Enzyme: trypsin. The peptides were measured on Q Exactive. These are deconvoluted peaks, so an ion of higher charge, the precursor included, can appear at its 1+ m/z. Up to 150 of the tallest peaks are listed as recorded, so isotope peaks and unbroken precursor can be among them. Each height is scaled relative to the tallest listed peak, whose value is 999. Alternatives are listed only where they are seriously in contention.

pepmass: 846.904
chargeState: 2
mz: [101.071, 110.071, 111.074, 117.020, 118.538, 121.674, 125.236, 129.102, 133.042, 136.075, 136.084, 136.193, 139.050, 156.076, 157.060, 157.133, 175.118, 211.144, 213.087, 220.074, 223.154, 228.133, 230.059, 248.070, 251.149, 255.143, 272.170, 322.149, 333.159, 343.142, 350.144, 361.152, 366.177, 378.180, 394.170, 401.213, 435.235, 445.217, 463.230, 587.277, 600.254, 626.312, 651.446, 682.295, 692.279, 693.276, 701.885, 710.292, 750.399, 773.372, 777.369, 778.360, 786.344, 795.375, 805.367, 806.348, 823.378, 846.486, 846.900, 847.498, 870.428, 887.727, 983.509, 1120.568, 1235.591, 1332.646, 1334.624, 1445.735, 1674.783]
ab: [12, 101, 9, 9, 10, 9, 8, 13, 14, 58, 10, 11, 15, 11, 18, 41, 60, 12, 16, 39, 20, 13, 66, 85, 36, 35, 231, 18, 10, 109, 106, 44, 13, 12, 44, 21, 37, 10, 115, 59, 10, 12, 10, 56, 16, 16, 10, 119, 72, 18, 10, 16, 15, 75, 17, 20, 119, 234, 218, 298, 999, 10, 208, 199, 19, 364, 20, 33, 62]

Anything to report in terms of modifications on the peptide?
Yes. On the peptide: carbamidomethylation on C1.

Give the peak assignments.
- y1, 175.118
- y2, 272.170
- y3, 401.213
- y5, 587.277
- y7, 773.372
- y8, 870.428
- y9, 983.509
- y10, 1120.568
- y11, 1235.591
- y12, 1332.646
- y13, 1445.735
- b2, 248.070
- b3, 361.152
- b6, 710.292
- b7, 823.378
- y2-NH3, 255.143
- y7-H2O²⁺, 378.180
- b2-H2O, 230.059
- b3-H2O, 343.142
- b6-H2O, 692.279
- b7-H2O, 805.367
- a1, 133.042
- a2, 220.074
- a3, 333.159
- a6, 682.295
- a7, 795.375
- p²⁺, 846.900
- internal-LP, 211.144
- internal-PD, 213.087
- internal-HL-CO, 223.154
- internal-HL, 251.149
- internal-PDH, 350.144
- internal-DHL, 366.177
- internal-HLPS, 435.235
- internal-LPDH, 463.230
- Imm-H, 110.071
- Imm-H+i, 111.074

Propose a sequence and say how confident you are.
C[Carbamidomethyl]SLPDHLPSVGEEPR
Reliability: 0.99